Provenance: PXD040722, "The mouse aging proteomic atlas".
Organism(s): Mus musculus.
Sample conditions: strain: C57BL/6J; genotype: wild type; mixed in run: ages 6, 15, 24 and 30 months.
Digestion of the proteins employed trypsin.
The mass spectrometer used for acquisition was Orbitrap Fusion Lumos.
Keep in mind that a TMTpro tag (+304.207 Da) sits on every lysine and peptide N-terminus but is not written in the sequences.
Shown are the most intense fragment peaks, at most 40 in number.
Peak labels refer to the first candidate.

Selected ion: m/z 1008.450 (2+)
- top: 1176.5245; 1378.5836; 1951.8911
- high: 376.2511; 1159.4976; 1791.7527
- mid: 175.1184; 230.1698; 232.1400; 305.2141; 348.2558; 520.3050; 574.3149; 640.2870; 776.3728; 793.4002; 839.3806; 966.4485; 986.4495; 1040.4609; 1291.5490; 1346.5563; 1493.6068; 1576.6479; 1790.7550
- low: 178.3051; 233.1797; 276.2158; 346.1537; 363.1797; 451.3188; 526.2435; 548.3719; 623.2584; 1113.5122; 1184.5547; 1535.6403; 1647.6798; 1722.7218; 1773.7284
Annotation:
175.12: y1
232.14: y2
305.21: whole tag
346.15: y3-NH3
348.26: a1
363.18: y3
376.25: b1
526.24: y4
574.31: b3-CH4SO
623.26: y5-NH3
640.29: y5
776.37: b5-CH4SO
839.38: y7
966.45: b6-CH4SO
986.45: y8
1113.51: b7-CH4SO
1159.50: b7-H2O
1176.52: y9
1184.55: b8-CH4SO
1291.55: y10
1378.58: y11
1493.61: y12
1576.65: y13-CH4SO
Ranking: {"AM[+15.9949]DSDW[+3.9949]FAQNYMGR": "very likely, 90%"}
Modified residues: oxidation on M2 and oxidation to kynurenine on W6; Formula: C80[13C]7H127N21[15N]2O28S2; Explained intensity: 61%; Bond coverage: 12 of 13; Protein match: Trifunctional enzyme subunit beta, mitochondrial (Hadhb, Q99JY0); Protein positions: 393-406; Measured neutral mass: 2014.885 Da; Order taken from the database: A8-Q9